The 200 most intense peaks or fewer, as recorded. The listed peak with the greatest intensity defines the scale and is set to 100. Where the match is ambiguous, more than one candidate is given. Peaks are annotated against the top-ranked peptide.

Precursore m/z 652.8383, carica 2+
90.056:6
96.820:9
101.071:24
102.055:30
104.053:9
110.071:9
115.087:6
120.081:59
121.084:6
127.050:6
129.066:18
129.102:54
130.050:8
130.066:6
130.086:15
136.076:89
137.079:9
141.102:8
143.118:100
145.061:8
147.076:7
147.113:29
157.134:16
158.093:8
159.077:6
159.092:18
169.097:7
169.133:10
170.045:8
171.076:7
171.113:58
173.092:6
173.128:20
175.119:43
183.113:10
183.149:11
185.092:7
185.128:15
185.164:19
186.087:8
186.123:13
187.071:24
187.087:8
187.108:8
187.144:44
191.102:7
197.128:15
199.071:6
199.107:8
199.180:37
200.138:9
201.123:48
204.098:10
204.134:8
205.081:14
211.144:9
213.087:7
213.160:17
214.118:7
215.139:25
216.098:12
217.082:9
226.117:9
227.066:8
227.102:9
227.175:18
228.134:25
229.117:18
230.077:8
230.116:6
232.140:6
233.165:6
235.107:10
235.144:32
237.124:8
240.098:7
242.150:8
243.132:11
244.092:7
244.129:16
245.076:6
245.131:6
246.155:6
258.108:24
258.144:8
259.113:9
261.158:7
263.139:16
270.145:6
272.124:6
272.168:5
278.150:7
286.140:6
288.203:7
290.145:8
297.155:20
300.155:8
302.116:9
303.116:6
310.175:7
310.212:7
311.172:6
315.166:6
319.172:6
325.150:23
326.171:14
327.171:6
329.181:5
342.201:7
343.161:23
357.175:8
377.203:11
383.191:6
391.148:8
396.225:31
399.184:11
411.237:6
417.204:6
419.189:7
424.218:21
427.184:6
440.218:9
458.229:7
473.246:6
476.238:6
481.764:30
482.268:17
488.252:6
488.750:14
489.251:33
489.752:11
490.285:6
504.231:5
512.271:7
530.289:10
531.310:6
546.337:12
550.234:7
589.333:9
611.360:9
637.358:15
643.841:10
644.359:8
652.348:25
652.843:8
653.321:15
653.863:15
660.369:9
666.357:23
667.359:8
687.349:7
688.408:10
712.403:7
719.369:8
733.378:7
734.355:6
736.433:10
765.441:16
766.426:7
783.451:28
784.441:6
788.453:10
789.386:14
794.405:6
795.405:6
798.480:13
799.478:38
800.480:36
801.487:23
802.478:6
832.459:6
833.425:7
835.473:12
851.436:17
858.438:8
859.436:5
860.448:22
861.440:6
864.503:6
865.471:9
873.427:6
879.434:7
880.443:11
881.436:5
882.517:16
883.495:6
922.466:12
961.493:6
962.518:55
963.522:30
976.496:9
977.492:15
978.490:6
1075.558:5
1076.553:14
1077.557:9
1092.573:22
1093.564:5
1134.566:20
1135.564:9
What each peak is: 143.118 is a_2, 120.081 is imm. F, 171.113 is b_2, 962.518 is y_8, 129.102 is y_1-18, 102.055 is imm. E, 481.764 is y_8^2, 963.522 is y_8 13C, 147.113 is y_1, 228.134 is b_3, 325.150 is b_4-18, 343.161 is b_4, 1134.566 is y_10, 482.268 is y_8^2 13C, 637.358 is y_5, 130.086 is y_1-17, 326.171 is internal PEV, 377.203 is y_3, 643.841 is p-18^2, 200.138 is a_3, 1135.564 is y_10 13C, 865.471 is y_7, 440.218 is b_5, 258.144 is y_2-18, 652.843 is p^2, 286.140 is internal LGD, 315.166 is a_4, 490.285 is y_4, 383.191 is internal LGDP, 473.246 is y_8-17^2, 121.084 is imm. F 13C
Top candidate: GLGDPEVFLTQ[+0.9840]K [very strong]
Molecular formula: C59H93N13O20
Error: -3.0 ppm
Backbone bonds with an ion: 8 of 11
Precursor neutral mass: 1303.662 Da
Order not shown by the fragments: G1-L2, E6-V7, T10-Q11

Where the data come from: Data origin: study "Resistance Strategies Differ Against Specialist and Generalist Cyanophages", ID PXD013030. The sample: organism: Synechococcus; treatment: cyanophage infection. The proteins had been digested by trypsin. The instrument in this experiment was Q Exactive; ions were fragmented by HCD.